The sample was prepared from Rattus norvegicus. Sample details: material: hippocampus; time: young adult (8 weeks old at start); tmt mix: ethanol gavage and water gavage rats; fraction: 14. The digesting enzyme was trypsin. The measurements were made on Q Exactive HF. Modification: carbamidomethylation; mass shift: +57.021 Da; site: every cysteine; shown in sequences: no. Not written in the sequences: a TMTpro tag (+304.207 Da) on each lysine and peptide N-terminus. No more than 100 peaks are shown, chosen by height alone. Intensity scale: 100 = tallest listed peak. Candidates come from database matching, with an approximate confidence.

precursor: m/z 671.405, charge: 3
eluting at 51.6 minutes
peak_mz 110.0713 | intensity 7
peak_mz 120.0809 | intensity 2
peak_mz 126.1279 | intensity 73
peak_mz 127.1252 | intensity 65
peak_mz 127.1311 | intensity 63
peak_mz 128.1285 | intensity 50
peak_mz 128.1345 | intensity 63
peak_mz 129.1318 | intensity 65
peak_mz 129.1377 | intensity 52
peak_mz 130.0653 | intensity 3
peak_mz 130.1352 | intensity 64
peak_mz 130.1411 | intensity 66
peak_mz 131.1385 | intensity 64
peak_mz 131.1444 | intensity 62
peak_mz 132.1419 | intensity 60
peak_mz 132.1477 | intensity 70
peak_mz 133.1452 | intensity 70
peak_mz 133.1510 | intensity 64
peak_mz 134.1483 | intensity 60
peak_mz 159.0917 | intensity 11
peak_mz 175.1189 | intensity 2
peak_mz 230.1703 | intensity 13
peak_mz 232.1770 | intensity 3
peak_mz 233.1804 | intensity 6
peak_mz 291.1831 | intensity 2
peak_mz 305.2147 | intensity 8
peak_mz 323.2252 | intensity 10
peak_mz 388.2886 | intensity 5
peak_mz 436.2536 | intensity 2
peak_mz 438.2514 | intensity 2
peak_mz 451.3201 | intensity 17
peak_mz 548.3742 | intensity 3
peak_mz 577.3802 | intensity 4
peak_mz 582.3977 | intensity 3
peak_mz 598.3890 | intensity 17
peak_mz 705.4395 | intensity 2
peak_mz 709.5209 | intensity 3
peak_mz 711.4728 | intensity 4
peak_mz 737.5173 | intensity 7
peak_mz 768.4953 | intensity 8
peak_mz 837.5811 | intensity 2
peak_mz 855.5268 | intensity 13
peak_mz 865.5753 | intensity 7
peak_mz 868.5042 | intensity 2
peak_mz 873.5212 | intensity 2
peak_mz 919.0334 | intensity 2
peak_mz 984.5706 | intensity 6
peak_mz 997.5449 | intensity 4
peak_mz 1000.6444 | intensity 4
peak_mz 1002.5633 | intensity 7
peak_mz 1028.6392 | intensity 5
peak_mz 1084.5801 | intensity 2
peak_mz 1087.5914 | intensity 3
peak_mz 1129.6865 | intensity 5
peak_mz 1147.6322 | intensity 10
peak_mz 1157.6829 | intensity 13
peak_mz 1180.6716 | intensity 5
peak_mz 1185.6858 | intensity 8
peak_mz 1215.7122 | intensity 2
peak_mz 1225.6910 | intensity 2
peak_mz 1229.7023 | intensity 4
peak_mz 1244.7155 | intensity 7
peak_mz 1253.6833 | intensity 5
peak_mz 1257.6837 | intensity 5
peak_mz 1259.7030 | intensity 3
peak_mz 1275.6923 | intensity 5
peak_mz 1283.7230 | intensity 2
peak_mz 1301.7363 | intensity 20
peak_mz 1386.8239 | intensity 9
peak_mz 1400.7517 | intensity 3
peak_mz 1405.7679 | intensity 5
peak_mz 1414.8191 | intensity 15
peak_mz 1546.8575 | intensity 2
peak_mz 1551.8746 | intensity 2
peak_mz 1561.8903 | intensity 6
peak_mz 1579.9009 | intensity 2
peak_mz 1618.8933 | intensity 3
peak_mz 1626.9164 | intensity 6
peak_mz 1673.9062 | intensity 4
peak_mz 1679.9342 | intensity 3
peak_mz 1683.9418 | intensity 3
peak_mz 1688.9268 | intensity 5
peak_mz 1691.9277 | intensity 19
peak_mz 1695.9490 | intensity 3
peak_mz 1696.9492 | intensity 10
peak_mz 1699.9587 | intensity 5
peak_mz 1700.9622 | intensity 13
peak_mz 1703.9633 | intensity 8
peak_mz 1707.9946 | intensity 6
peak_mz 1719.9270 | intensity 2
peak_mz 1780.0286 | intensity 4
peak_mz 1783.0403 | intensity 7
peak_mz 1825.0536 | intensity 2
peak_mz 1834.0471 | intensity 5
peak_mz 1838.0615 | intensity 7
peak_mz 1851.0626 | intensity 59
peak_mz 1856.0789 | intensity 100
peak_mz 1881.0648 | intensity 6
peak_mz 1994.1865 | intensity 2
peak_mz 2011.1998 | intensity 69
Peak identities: 126.1279 reporter; 132.1477 reporter; 133.1452 reporter; 130.1411 reporter; 129.1318 reporter; 127.1252 reporter; 130.1352 reporter; 133.1510 reporter; 131.1385 reporter; 127.1311 reporter; 128.1345 reporter; 131.1444 reporter; 134.1483 reporter; 132.1419 reporter; 129.1377 reporter; 128.1285 reporter; 1301.7363 b6; 598.3890 y2; 451.3201 y1; 1414.8191 b7; 1157.6829 b4; 855.5268 y5; 1147.6322 y7; 1386.8239 a7; 305.2147 cleaved tag; 768.4953 y4; 737.5173 b1; 865.5753 b2; 1244.7155 b5; 1561.8903 b8; 984.5706 y6; 1028.6392 b3; 1275.6923 y8; 1129.6865 a4; 1257.6837 y8-H2O; 1000.6444 a3; 711.4728 y3; 709.5209 a1; 120.0809 Imm-F; 837.5811 a2; 1283.7230 b6-H2O; 291.1831 y2-NH3^2
Best hit: KQYESGIFK, probability 0.99
PTMs: only the fixed ones; Chemical formula: C75[13C]21H153N15[15N]6O24; Intensity explained: 71%; Measured neutral mass: 2011.193 Da; Residues whose order the peaks leave open: none